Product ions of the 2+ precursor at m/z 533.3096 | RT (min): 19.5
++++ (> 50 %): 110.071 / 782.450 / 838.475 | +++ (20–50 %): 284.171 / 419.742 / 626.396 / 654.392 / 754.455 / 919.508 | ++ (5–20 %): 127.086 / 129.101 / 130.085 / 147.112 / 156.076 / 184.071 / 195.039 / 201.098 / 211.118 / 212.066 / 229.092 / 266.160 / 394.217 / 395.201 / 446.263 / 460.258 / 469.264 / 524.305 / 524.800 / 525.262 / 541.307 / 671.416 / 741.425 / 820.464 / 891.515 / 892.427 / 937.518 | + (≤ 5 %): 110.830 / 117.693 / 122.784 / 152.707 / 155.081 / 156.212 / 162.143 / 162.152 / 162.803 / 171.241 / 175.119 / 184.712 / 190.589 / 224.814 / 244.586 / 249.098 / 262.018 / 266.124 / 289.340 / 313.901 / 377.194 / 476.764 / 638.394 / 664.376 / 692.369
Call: ARELAIQHK
Probability correct: 0.98
Molecular formula: C46H80N16O13 | Theoretical neutral mass: 1064.6091 Da | Explained intensity: 70% | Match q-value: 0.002 | Protein: PSP1 domain protein (Fjoh_0891, A5FLK0) | Protein positions: 143-151 | Organism: Flavobacterium johnsoniae | Measured neutral mass: 1064.605 Da | Order taken from the database: A1-R2, E3-A5
Peak identities: 110.071 (H immonium), 129.101 (y1-H2O), 130.085 (y1-NH3), 147.112 (y1), 211.118 (b2-NH3), 266.124 (int(QH)), 266.160 (y2-H2O), 284.171 (y2), 394.217 (y3-H2O), 395.201 (y3-NH3), 419.742 (y7++), 460.258 (b8++), 524.305 (prec-H2O++), 524.800 (prec-NH3++), 541.307 (b5), 626.396 (a6), 654.392 (b6), 754.455 (a7), 782.450 (b7), 820.464 (y7-H2O), 838.475 (y7), 891.515 (a8), 919.508 (b8)

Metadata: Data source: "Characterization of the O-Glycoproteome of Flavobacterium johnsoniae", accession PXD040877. Sample organism: Flavobacterium johnsoniae UW101. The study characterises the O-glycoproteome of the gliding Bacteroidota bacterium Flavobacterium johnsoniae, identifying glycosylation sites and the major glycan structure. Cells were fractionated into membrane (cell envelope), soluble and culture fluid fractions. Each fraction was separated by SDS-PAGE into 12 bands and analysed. Sample conditions: strain: UW101; extract: SDS-PAGE gel bands, trypsin digest. The proteins underwent trypsin digestion. Source instrument: Orbitrap Fusion Lumos.